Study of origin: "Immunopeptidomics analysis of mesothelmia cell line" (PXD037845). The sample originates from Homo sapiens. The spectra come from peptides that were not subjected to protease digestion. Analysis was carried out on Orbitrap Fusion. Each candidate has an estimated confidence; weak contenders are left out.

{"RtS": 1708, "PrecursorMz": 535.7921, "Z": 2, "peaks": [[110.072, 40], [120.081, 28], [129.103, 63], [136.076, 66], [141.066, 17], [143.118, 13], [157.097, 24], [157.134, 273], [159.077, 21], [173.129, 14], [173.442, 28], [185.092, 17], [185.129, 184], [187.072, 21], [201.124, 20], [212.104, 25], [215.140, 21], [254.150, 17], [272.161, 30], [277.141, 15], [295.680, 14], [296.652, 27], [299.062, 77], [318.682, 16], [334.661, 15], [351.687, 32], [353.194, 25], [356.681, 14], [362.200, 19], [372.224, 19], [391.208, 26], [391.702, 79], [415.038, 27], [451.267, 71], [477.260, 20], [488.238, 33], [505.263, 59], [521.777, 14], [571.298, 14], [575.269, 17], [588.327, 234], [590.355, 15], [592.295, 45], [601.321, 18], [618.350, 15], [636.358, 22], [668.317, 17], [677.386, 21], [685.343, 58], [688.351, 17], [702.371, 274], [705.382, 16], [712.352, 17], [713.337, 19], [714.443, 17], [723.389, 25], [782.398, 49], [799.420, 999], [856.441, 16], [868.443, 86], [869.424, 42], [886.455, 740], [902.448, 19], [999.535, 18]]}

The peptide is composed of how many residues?
Residues: 9.

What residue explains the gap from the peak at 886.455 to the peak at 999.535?
The two peaks differ by 113.080; this matches leucine or isoleucine (L/I), residue mass 113.084.

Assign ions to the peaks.
ion	m/z
y3 +RIY	451.267
y4 +H	588.327
y5 +N	702.371
y5 2+	351.687
y6 +P	799.420
y7 +S	886.455
y8 +L	999.535
b2 +AL	185.129
b3 +S	272.161
y4-NH3	571.298
y5-NH3	685.343
y6-NH3	782.398
y6-NH3 2+	391.702
y7-H2O	868.443
y7-NH3	869.424
b3-H2O	254.150
a2	157.134
int. SP-CO	157.097
int. LS-CO	173.129
int. SP	185.092
int. LS	201.124
int. PN	212.104
int. PNHR	505.263
int. PNHRI	618.350
H immonium	110.072
Y immonium	136.076

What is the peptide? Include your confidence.
ALSPNHRIY (confidence 0.99)

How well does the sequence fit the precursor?
Since the calculated m/z is 535.7907, the error works out to +2.6 ppm.

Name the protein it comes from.
Transcription factor E2F8 (E2F8, A0AVK6), residues 662 to 670.